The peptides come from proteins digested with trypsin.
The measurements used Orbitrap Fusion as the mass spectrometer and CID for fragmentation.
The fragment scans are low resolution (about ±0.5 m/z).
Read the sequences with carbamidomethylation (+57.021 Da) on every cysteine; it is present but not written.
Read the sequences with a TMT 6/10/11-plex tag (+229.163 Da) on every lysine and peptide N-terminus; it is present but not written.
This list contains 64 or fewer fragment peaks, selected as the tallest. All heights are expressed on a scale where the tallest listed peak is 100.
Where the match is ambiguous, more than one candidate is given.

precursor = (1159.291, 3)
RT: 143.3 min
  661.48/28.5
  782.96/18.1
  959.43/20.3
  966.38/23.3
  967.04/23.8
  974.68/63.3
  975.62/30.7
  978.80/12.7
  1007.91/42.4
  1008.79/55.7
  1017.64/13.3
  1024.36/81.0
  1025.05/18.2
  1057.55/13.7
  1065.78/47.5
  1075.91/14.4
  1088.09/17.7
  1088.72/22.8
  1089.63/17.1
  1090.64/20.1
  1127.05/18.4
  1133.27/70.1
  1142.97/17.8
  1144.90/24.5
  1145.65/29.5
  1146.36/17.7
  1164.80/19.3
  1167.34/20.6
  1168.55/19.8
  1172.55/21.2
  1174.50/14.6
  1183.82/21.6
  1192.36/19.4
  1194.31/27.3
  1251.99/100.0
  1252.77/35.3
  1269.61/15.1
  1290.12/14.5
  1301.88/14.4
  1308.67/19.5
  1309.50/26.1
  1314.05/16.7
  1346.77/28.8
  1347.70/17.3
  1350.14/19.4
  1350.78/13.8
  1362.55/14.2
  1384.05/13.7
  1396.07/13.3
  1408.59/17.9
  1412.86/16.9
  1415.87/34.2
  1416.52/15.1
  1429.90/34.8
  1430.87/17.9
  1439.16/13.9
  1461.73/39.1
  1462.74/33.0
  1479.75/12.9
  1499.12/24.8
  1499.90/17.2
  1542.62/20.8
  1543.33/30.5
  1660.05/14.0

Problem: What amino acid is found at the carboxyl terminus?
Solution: Lysine, symbol K.

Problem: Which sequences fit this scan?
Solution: YSPYYNTIDDLKDQIVDLTVGNNK (99%)

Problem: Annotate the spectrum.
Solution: 661.48 y(4)+; 974.68 y(7)+; 975.62 y(7)+ isotope; 1007.91 y(14)++; 1017.64 b(6)+; 1024.36 b(13)++; 1065.78 y(15)++; 1088.09 b(14)++; 1090.64 a(7)+; 1144.90 b(15)++; 1194.31 b(16)++; 1251.99 b(17)++; 1301.88 y(10)+; 1346.77 b(9)+; 1347.70 b(9)+ isotope; 1408.59 b(20)++; 1412.86 y(11)-NH3+; 1429.90 y(11)+; 1430.87 y(11)+ isotope; 1461.73 b(10)+; 1462.74 b(10)+ isotope; 1499.12 y(22)++; 1542.62 y(23)++

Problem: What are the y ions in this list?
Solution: y4, y7, y10, y11, y14, y15, y22 and y23.

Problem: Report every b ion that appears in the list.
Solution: b6, b9, b10, b13, b14, b15, b16, b17 and b20.

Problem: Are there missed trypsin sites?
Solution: It contains 1, located after K12.

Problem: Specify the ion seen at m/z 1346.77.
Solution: The peak at m/z 1346.77 is the ion b(9)+, which here means the first 9 residues (YSPYYNTID), charge 1+.